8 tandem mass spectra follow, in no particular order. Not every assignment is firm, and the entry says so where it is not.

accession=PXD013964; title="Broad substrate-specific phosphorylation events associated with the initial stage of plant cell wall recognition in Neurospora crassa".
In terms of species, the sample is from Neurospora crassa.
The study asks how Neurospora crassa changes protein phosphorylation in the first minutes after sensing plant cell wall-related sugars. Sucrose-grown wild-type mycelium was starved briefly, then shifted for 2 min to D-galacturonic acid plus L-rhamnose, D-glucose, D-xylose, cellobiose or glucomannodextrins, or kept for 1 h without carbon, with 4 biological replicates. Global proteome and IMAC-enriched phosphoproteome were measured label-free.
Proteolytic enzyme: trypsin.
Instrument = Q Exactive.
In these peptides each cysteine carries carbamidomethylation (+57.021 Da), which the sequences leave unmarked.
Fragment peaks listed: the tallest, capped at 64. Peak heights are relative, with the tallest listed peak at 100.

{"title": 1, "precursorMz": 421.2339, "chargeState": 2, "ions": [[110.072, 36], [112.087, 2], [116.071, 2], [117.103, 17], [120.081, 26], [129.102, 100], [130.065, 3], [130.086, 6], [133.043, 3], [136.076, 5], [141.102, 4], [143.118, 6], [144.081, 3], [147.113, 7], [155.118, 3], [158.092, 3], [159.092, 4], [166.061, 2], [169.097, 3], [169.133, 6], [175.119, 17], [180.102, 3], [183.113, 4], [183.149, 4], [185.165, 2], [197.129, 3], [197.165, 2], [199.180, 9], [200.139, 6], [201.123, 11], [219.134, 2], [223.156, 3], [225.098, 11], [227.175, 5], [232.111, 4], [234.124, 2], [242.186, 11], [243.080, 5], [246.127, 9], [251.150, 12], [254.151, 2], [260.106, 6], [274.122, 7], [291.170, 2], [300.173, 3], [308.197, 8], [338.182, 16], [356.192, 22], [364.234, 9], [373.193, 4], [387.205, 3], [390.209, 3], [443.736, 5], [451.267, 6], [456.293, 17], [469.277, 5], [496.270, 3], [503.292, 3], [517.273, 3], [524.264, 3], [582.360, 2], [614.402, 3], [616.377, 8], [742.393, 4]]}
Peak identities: {"219.134": "y2 +SL", "356.192": "y3 +H", "469.277": "y4 +I", "582.360": "y5 +I", "742.393": "y6 +C", "260.106": "b2 +VC", "373.193": "b3 +I", "201.123": "y2-H2O", "338.182": "y3-H2O", "451.267": "y4-H2O", "232.111": "a2", "364.234": "internal-IIH", "387.205": "internal-CII", "524.264": "internal-CIIH", "110.072": "imm(H)", "133.043": "imm(C(cam))"}
Ranking:
1. VCIIHSL - very strong
Molecular formula: C37H64N10O10S | Calculated monoisotopic mass: 840.4528 Da | Mass error: +0.6 ppm | Protein match: Rho GDP-dissociation inhibitor (rdi-1, Q7RVX7) | Neutral mass: 840.453 Da

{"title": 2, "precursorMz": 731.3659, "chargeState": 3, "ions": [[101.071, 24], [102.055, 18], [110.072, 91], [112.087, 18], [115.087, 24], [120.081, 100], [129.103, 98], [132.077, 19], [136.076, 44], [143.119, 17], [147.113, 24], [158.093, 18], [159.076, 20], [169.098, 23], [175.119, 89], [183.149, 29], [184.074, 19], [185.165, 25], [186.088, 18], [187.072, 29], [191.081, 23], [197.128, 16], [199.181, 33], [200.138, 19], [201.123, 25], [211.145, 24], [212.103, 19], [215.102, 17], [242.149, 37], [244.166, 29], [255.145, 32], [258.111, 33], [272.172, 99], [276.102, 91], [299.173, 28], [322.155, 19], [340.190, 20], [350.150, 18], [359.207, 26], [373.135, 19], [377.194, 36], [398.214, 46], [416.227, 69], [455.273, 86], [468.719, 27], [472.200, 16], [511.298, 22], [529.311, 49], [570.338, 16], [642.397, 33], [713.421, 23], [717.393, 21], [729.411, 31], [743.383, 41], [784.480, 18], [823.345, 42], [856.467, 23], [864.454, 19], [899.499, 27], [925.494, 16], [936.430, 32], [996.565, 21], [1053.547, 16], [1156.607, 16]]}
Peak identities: {"175.119": "y1 +R", "272.172": "y2 +P", "359.207": "y3 +S", "416.227": "y4 +G", "529.311": "y5 +L", "642.397": "y6 +I", "713.421": "y7 +A", "784.480": "y8 +A", "899.499": "y9 +D", "1156.607": "y12 +DAA", "823.345": "b7", "936.430": "b8 +I", "468.719": "b8++", "158.093": "y1-NH3", "255.145": "y2-NH3", "398.214": "y4-H2O", "511.298": "y5-H2O", "120.081": "b2-NH3++", "258.111": "internal-DAA", "373.135": "internal-DAAD", "112.087": "imm(R-NH3)"}
Ranking:
1. RVNS(+79.97)ATNIVDAADAAILGSPR via the M+1 peak - moderate
2. RVNSAT(+79.97)NIVDAADAAILGSPR via the M+1 peak - very weak
Protein match: Ubiquitin-like protease family profile domain-containing protein (NCU01366, V5IP91) | Neutral mass: 2191.076 Da (M+1 peak)

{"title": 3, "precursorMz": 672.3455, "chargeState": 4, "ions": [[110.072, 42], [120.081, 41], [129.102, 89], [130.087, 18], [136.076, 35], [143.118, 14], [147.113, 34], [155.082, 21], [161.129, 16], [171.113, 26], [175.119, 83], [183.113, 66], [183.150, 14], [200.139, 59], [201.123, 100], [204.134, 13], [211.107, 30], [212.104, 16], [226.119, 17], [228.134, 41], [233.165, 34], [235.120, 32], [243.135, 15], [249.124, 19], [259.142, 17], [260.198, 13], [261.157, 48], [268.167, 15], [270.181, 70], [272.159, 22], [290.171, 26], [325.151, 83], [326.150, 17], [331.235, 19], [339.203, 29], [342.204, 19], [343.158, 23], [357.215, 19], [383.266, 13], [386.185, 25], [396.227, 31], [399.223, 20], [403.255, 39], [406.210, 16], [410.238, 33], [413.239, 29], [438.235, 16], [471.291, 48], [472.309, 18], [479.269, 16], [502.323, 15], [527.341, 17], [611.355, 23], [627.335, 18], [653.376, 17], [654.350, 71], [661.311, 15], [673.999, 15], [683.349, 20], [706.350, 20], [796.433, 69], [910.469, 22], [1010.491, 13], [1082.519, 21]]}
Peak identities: {"147.113": "y1 +K", "261.157": "y2 +N", "471.291": "y4 +PL", "796.433": "y7 +PNN", "910.469": "y8 +N", "1010.491": "y17++", "673.999": "y17+++", "706.350": "y18+++ +P", "343.158": "b3 +EVN", "129.102": "y1-H2O", "130.087": "y1-NH3", "357.215": "y3-NH3", "211.107": "b2-H2O", "325.151": "b3-H2O", "438.235": "b4-H2O", "201.123": "a2", "110.072": "imm(H)"}
Ranking:
1. EVNILPHDTQKDEQKNPNNPLNK via the M+1 peak - strong
Molecular formula: C114H185N35O40 | Calculated monoisotopic mass: 2684.3518 Da | Protein match: Conidiation-specific protein 6 (NCU07439, Q7SF14) | Neutral mass: 2685.353 Da (M+1 peak)

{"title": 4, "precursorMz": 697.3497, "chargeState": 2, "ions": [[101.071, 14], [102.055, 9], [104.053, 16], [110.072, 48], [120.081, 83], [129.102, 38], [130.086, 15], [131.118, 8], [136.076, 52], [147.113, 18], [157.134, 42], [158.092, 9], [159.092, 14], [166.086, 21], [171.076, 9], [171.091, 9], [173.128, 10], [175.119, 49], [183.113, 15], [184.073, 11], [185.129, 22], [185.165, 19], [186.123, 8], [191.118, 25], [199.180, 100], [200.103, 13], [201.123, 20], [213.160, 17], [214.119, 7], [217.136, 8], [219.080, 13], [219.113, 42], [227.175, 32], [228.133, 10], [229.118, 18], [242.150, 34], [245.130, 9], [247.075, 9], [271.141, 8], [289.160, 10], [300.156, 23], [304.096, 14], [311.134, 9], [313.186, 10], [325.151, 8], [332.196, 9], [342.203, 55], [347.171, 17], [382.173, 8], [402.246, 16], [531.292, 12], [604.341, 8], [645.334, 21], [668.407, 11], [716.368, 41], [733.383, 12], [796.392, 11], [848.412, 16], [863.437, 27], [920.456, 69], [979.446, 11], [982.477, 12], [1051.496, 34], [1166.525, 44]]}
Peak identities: {"175.119": "y1 +R", "289.160": "y2 +N", "402.246": "y3 +L", "531.292": "y4 +E", "645.334": "y5 +N", "716.368": "y6 +A", "863.437": "y7 +F", "920.456": "y8 +G", "1051.496": "y9 +M", "1166.525": "y10 +D", "227.175": "b2 +LL", "342.203": "b3 +D", "158.092": "y1-NH3", "199.180": "a2", "191.118": "internal-FA-CO", "201.123": "internal-LD-CO", "219.080": "internal-DM-CO", "219.113": "internal-FA", "228.133": "internal-LN", "229.118": "internal-LD", "247.075": "internal-DM", "304.096": "internal-DMG", "102.055": "imm(E)", "104.053": "imm(M)", "120.081": "imm(F)"}
Ranking:
1. LLDMGFANELNR via the M+1 peak - very strong
Molecular formula: C60H97N17O19S | Calculated monoisotopic mass: 1391.6867 Da | Protein match: ATP-dependent rRNA helicase spb-4 (spb-4, Q873H9) | Neutral mass: 1392.685 Da (M+1 peak)

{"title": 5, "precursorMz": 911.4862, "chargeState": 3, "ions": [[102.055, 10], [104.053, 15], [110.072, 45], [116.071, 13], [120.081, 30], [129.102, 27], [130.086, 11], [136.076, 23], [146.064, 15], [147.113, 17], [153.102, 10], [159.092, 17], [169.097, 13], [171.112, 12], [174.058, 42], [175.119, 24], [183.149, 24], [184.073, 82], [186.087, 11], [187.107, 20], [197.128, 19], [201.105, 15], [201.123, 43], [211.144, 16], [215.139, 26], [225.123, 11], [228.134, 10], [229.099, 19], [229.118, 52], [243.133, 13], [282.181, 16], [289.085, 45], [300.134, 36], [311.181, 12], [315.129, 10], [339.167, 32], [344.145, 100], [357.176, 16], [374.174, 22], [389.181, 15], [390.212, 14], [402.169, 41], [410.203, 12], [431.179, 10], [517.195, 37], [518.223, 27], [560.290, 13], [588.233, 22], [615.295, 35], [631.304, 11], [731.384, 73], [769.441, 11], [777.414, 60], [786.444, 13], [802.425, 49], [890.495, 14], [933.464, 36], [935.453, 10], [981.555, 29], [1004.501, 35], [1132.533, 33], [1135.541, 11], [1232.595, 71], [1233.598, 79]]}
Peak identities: {"147.113": "y1 +K", "769.441": "y7", "981.555": "y18++", "243.133": "b2 +EL", "357.176": "b3 +N", "129.102": "y1-H2O", "130.086": "y1-NH3", "225.123": "b2-H2O", "339.167": "b3-H2O", "410.203": "b4-H2O", "102.055": "a1", "215.139": "a2", "104.053": "imm(M)", "110.072": "imm(H)", "120.081": "imm(F)"}
Ranking:
1. ELNAEN(+0.98)VPGRPPILFSLDGLAHIMK - weak
2. ELNAENVPGRPPILFSLDGLAHIMK via the M+1 peak - very weak
Neutral mass: 2731.437 Da

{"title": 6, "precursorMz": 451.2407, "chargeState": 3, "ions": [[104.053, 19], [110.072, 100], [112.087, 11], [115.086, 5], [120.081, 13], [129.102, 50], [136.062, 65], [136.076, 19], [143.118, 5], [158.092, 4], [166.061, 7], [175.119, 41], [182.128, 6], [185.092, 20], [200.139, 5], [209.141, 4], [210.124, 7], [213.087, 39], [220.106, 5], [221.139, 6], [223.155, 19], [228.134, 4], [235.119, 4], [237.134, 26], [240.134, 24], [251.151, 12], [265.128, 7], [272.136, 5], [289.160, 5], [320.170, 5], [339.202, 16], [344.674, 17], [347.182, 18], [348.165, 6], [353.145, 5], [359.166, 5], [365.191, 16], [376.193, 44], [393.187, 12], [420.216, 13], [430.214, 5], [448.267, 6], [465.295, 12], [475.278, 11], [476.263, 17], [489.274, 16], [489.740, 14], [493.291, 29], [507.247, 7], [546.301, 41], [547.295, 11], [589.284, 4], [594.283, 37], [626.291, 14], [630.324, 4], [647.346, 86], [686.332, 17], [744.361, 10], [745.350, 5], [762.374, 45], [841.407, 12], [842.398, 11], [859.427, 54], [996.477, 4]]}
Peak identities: {"175.119": "y1 +R", "289.160": "y2 +N", "376.193": "y3 +S", "489.274": "y4 +I", "546.301": "y5 +G", "647.346": "y6 +T", "762.374": "y7 +D", "859.427": "y8 +P", "430.214": "y8++", "996.477": "y9 +H", "493.291": "b4", "158.092": "y1-NH3", "272.136": "y2-NH3", "359.166": "y3-NH3", "630.324": "y6-NH3", "744.361": "y7-H2O", "745.350": "y7-NH3", "841.407": "y8-H2O", "842.398": "y8-NH3", "489.740": "y9-H2O++", "240.134": "b2-NH3", "120.081": "b2-H2O++", "339.202": "b3-NH3", "475.278": "b4-H2O", "476.263": "b4-NH3", "344.674": "b6-NH3++", "465.295": "a4", "185.092": "internal-PD-CO", "200.139": "internal-QV-CO", "209.141": "internal-VH-CO", "213.087": "internal-PD", "228.134": "internal-QV", "235.119": "internal-HP", "237.134": "internal-VH", "365.191": "internal-QVH", "110.072": "imm(H)", "112.087": "imm(R-NH3)"}
Ranking:
1. KQVHPDTGISNR - very strong
Molecular formula: C56H94N20O19 | Calculated monoisotopic mass: 1350.7004 Da | Mass error: -0.1 ppm | Protein match: Histone H2B (hh2b, P37210) | Neutral mass: 1350.700 Da

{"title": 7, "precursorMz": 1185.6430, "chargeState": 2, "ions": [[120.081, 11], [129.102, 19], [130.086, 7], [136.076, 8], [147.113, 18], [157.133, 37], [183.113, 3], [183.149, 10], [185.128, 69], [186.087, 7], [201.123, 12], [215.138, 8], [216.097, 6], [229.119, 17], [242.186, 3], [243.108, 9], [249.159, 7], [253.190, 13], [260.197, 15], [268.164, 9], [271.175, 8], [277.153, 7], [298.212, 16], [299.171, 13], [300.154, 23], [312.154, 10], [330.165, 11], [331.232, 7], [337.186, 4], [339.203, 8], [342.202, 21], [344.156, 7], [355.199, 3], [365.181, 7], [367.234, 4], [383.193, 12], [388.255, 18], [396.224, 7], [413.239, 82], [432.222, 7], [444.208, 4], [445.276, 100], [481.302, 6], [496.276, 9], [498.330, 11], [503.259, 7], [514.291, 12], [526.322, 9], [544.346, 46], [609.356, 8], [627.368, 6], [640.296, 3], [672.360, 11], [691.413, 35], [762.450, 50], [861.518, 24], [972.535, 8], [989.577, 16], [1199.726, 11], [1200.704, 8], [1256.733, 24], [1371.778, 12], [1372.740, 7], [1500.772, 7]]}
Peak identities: {"147.113": "y1 +K", "260.197": "y2 +L", "331.232": "y3 +A", "388.255": "y4 +G", "445.276": "y5 +G", "544.346": "y6 +V", "691.413": "y7 +F", "762.450": "y8 +A", "861.518": "y9 +V", "989.577": "y10 +Q", "1256.733": "y13 +GPI", "185.128": "b2 +AL", "298.212": "b3 +I", "413.239": "b4 +D", "526.322": "b5 +I", "627.368": "b6 +T", "129.102": "y1-H2O", "130.086": "y1-NH3", "242.186": "y2-H2O", "609.356": "b6-H2O", "157.133": "a2", "498.330": "a5", "186.087": "internal-GGA", "201.123": "internal-ID-CO", "215.138": "internal-IT", "216.097": "internal-TN", "229.119": "internal-ID", "243.108": "internal-NQ", "268.164": "internal-GPI", "299.171": "internal-QVA", "312.154": "internal-DIT-H2O", "330.165": "internal-DIT", "339.203": "internal-PIQ", "342.202": "internal-LID", "344.156": "internal-TNQ", "383.193": "internal-DGPI", "396.224": "internal-GPIQ", "444.208": "internal-DITN", "120.081": "imm(F)"}
Ranking:
1. ALIDITNQEDGPIQVAFVGGALK via the M+1 peak - strong
Molecular formula: C106H173N27O34 | Calculated monoisotopic mass: 2368.2638 Da | Protein match: Signal sequence receptor alpha chain (NCU01146, Q1K756) | Neutral mass: 2369.271 Da (M+1 peak)

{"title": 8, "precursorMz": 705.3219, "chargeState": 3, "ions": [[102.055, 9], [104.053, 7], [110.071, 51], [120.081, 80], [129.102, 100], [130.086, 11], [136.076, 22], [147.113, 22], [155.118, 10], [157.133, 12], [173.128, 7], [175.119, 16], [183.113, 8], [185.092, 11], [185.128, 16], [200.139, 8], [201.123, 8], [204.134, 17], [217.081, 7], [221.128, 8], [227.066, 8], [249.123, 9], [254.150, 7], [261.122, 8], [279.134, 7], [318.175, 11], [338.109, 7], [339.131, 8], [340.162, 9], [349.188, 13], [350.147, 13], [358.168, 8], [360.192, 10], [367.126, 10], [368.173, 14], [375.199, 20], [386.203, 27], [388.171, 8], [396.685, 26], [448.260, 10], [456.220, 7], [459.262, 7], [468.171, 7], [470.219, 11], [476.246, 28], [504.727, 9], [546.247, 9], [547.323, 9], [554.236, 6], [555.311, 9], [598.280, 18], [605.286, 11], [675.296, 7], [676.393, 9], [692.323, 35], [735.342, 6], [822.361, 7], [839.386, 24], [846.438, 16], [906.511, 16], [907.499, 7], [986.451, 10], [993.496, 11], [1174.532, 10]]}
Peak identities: {"147.113": "y1 +K", "204.134": "y2 +G", "318.175": "y3 +N", "375.199": "y4 +G", "476.246": "y5 +T", "605.286": "y6 +E", "692.323": "y7 +S", "839.386": "y8 +F", "986.451": "y9 +F", "1174.532": "y11 +ST", "200.139": "b2 +KA", "386.203": "b4 +AD", "598.280": "b6 +PD", "735.342": "b7 +H", "368.173": "b7++", "396.685": "b8++ +G", "470.219": "b9++ +F", "129.102": "y1-H2O", "130.086": "y1-NH3", "358.168": "y4-NH3", "675.296": "y7-NH3", "822.361": "y8-NH3", "183.113": "b2-NH3", "254.150": "b3-NH3", "185.092": "b4-NH3++", "388.171": "b8-NH3++", "504.727": "b10-H2O++", "217.081": "internal-SE", "221.128": "internal-TF-CO", "249.123": "internal-TF", "350.147": "internal-PDH", "554.236": "internal-PDHGF", "102.055": "imm(E)", "110.071": "imm(H)", "120.081": "imm(F)"}
Ranking:
1. KAADPDHGFSTFFSETGNGK via the M+1 peak - very strong
Molecular formula: C93H133N25O32 | Calculated monoisotopic mass: 2111.9548 Da | Protein match: Tubulin alpha-B chain (tba-2, P38669) | Neutral mass: 2112.944 Da (M+1 peak)